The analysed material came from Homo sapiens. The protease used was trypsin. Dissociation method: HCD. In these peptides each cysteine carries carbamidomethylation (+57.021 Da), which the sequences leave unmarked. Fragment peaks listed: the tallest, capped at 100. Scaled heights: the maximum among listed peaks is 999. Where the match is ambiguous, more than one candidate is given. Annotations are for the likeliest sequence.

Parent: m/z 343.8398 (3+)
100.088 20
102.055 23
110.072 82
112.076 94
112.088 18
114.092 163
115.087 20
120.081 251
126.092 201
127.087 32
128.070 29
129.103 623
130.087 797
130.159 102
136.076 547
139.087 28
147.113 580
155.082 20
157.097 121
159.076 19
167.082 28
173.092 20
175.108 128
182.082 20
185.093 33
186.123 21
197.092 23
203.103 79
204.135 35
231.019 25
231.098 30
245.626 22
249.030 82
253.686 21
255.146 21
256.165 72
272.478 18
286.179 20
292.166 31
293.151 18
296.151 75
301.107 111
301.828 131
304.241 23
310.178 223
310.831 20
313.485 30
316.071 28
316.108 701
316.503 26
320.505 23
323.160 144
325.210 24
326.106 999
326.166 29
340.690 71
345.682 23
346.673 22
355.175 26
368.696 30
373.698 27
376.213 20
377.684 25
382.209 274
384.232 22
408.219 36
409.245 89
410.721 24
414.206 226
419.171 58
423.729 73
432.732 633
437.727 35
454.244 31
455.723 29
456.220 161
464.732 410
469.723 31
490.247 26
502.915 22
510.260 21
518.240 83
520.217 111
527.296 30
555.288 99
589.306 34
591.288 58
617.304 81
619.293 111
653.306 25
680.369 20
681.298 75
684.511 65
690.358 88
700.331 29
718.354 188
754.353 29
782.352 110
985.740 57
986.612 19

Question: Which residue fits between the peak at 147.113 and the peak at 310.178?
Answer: Measured gap 163.065 versus residue mass 163.063: a match to tyrosine (Y).

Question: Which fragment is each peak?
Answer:
112.088,R-NH3 immonium
129.103,y1-H2O
130.087,y1-NH3
136.076,Y immonium
147.113,y1
175.108,a2
185.093,b2-H2O
203.103,b2
292.166,y2-H2O
293.151,y2-NH3
310.178,y2
340.690,y5²⁺
382.209,y6-CH4SO²⁺
409.245,y3
414.206,y6²⁺
419.171,M[+15.9949]RD internal
432.732,y7-CH4SO²⁺
455.723,y7-H2O²⁺
456.220,y7-NH3²⁺
464.732,y7²⁺
518.240,M[+15.9949]RDV internal
520.217,TM[+15.9949]RD internal
680.369,y5

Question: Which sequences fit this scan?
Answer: TTM[+15.9949]RDVYK
Probability: 0.99

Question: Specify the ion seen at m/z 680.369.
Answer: m/z 680.369 represents y5, namely the last 5 residues (RDVYK), charge 1+.